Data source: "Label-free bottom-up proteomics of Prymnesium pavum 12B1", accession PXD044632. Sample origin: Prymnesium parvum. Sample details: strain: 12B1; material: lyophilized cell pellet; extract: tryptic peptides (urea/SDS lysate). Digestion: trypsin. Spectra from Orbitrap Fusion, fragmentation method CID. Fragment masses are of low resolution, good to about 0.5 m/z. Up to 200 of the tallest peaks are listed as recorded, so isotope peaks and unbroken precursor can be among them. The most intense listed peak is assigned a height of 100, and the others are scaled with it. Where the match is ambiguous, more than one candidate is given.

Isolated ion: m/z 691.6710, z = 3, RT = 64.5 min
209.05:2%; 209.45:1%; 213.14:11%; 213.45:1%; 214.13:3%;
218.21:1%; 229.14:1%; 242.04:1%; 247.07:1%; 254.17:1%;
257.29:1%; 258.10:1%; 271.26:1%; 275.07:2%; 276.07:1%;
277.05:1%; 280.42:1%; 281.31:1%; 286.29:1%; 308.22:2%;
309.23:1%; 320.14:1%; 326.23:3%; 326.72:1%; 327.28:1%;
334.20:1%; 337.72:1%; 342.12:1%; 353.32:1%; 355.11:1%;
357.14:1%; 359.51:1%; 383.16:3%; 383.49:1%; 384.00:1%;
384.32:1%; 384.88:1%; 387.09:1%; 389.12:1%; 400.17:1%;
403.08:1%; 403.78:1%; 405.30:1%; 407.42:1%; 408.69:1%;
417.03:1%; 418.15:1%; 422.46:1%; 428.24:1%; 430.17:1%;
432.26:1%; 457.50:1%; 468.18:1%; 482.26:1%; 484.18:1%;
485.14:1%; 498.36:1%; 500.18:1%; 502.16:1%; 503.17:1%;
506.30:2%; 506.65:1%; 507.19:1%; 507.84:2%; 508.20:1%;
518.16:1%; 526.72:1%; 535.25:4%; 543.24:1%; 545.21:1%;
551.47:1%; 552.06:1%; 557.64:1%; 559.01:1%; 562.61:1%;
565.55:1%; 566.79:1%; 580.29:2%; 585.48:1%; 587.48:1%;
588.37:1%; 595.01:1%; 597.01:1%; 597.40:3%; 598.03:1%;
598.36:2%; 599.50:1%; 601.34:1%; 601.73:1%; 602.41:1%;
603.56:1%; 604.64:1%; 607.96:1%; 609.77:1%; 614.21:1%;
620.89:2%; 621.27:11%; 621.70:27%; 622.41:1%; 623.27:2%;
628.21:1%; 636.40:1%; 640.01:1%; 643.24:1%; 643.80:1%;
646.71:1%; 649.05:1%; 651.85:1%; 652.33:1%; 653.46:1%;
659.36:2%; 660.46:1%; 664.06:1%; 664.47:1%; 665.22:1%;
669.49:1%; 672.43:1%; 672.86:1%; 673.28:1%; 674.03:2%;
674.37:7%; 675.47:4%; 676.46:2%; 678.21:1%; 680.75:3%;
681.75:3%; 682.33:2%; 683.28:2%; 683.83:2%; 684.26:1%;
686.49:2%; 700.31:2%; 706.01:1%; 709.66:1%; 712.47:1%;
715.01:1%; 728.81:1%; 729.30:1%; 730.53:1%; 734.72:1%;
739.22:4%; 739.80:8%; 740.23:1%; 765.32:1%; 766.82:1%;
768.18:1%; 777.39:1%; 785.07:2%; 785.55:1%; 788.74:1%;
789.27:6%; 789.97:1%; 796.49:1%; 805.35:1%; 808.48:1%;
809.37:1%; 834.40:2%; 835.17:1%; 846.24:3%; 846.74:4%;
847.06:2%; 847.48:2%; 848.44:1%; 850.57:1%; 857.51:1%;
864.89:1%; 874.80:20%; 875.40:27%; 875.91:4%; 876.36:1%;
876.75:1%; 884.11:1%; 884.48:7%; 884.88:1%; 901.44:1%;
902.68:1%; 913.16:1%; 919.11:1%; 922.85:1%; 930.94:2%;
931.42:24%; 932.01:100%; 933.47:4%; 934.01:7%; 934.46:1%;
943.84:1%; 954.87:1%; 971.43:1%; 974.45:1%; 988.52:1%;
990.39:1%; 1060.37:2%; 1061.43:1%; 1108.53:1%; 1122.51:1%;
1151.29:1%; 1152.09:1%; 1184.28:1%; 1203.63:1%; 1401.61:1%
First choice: VIIGDVDC(cam)TSPGGKPLC(cam)ER
Probability correct: 0.99
Other possibilities: none close
Mods: carbamidomethylation on C8 and carbamidomethylation on C17
Chemical formula: C86H145N25O30S2
Monoisotopic mass: 2072.0031 Da
Precursor error: -5.7 ppm
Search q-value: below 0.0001
Observed mass: 2071.991 Da
Residues the ladder does not order: V1-I2, D5-V6, D7-K14, P15-R19
Labelled peaks:
y17²⁺ 931.42
y16²⁺ 874.80
b2 213.14
y17³⁺ 621.27
b15-H2O²⁺ 739.80
y5 674.37
y5+i 675.47
y15²⁺ 846.24
b4 383.16
b3 326.23
b6 597.40
b3-H2O 308.22